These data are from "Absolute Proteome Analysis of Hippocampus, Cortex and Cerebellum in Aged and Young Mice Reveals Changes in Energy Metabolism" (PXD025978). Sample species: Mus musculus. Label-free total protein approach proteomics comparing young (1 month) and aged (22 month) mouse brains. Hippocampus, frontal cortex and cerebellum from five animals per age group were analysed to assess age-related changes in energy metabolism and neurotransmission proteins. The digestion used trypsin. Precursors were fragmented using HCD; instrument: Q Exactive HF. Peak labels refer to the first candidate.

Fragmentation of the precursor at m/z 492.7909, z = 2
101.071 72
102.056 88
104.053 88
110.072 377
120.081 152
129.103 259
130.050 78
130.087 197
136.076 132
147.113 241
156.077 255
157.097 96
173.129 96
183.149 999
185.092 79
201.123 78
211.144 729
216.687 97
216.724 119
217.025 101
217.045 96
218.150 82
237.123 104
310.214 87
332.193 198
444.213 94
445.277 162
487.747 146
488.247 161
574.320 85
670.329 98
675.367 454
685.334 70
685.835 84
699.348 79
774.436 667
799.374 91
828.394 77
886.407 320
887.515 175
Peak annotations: immonium E at 102.056, y1-H2O at 129.103, y1-NH3 at 130.087, y1 at 147.113, a2 at 183.149, y2-NH3 at 201.123, b2 at 211.144, y2 at 218.150, b3 at 310.214, y3 at 332.193, y4 at 445.277, y5 at 574.320, y6 at 675.367, y7 at 774.436, y8 at 887.515
Possible sequences: {"PLVTEINAK": "secure"}
PTMs: none | Chemical formula: C44H77N11O14 | Monoisotopic mass: 983.5651 Da | Precursor mass error: +2.1 ppm | Bonds covered: 8 of 8 | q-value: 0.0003 | Source protein: Intermembrane lipid transfer protein VPS13A (Vps13a, Q5H8C4) | Location: 1084-1092 | Organism: Mus musculus